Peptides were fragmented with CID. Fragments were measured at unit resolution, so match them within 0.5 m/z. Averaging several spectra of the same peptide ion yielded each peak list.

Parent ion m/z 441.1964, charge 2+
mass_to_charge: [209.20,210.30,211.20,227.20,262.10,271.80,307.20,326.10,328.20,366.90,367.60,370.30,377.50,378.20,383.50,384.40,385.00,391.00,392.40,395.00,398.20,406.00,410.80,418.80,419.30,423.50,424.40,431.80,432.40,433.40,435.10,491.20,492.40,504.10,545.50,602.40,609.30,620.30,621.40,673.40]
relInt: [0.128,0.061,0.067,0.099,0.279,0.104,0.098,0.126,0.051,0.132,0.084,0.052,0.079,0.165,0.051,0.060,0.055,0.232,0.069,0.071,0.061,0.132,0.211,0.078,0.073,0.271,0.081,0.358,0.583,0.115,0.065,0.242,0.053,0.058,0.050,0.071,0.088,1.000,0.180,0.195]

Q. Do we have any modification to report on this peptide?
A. Yes. The peptide carries the following: carbamidomethylation on C2 and carbamidomethylation on C6.

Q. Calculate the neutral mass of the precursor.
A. M = (m/z − 1.00728) × 2 = 880.378 Da.

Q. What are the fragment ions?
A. 307.20 = y2 +C(cam)K, 378.20 = y3 +A, 491.20 = y4 +L, 620.30 = y5 +E, 262.10 = b2 +TC(cam), 504.10 = b4 +EL, 391.00 = b3 or y6²⁺, 432.40 = precursor-H2O²⁺, 492.40 = y4 iso1, 621.40 = y5 iso1

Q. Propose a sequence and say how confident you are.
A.
1. TC(cam)ELAC(cam)K (confident)

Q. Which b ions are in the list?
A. b2 and b4.

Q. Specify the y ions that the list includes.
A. y2, y3, y4 and y5.

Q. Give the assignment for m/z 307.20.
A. Assignment for m/z 307.20: y2, i.e. the last 2 residues (CK), charge 1+.